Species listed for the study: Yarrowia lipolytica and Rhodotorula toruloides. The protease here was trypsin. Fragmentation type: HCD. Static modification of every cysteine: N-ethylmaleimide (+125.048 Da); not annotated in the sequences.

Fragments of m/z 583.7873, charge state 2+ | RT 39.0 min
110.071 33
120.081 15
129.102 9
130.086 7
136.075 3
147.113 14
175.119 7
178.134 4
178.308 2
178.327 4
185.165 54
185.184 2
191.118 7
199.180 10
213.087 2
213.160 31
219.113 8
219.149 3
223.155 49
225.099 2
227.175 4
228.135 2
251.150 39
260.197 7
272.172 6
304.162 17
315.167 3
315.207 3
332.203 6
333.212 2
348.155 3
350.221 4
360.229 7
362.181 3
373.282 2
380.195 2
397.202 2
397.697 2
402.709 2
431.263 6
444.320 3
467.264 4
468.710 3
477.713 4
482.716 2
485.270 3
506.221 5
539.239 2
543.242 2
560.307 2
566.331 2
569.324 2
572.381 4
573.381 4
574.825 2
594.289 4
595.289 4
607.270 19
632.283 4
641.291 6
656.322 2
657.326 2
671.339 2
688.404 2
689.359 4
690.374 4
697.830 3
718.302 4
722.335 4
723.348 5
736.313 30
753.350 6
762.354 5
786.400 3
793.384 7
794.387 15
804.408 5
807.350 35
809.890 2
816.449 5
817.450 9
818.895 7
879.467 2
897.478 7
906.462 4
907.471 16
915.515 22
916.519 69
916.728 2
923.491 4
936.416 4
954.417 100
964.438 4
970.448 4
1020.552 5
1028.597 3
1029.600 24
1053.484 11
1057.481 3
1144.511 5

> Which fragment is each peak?
954.417 [y8], 185.165 [a2], 807.350 [y7], 213.160 [b2], 736.313 [y6], 607.270 [y5], 304.162 [y2], 120.081 [imm. F], 1053.484 [y9], 175.119 [y1], 360.229 [b3], 431.263 [b4], 506.221 [y4], 477.713 [y8++], 718.302 [y6-H2O], 348.155 [int FAE], 468.710 [y8-H2O++], 560.307 [b5]

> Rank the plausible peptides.
* IVFAETSDER (99%)
Likely co-fragmented peptide: HIVEDQALLK (2+, m/z 583.33): 147.113 [y1], 251.150 [b2], 260.197 [y2], 350.221 [b3], 373.282 [y3], 444.320 [y4], 572.381 [y5], 594.289 [b5], 793.384 [b7], 816.449 [y7], 915.515 [y8], 1028.597 [y9]